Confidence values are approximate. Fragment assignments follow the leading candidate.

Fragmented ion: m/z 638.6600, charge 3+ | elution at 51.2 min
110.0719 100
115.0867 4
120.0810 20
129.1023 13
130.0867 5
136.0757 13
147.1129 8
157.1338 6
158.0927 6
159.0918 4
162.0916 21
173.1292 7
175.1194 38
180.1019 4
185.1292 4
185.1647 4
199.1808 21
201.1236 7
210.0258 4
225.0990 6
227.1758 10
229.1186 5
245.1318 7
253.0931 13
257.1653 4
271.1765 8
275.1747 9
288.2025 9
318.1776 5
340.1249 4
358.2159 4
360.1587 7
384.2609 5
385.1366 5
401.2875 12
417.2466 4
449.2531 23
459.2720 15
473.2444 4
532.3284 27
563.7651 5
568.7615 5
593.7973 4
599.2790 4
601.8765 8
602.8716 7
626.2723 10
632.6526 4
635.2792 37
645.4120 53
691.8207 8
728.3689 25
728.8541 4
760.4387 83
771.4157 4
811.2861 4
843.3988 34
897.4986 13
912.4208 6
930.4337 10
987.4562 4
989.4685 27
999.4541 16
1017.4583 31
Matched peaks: y1 at 175.1194, y2 at 288.2025, y3 at 401.2875, y4 at 532.3284, y5 at 645.4120, y6 at 760.4387, y7 at 897.4986, y7++ at 449.2531, y10++ at 593.7973, b3 at 459.2720, b6 at 728.3689, b7 at 843.3988, b8 at 930.4337, b9 at 1017.4583, b11++ at 635.2792, b12++ at 691.8207, y1-NH3 at 158.0927, y2-NH3 at 271.1765, y3-NH3 at 384.2609, b8-H2O at 912.4208, b9-H2O at 999.4541, b10-H2O++ at 568.7615, b11-H2O++ at 626.2723, a1 at 162.0916, a2 at 275.1747, a9 at 989.4685, precursor-H2O+++ at 632.6526, int. LL-CO at 199.1808, int. DL-CO at 201.1236, int. SH at 225.0990, int. LL at 227.1758, int. DL at 229.1186, int. LM at 245.1318, int. HD at 253.0931, int. SHD at 340.1249, int. LML at 358.2159, int. DLM at 360.1587, int. PGDD at 385.1366, int. DLML at 473.2444, Imm-H at 110.0719, Imm-F at 120.0810
Candidate peptides: {"(ac)-FLRPGDDSSHDLMLLR": "90%"}
PTMs: acetylation on the N-terminus | Intensity explained: 85% | Bonds covered: 11 of 15 | Species: Homo sapiens | Order taken from the database: F1-R3, P4-D6

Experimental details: Species sampled: Homo sapiens. Sample details: material: ejaculated spermatozoa. Cleaved with trypsin. Fragmentation used: HCD.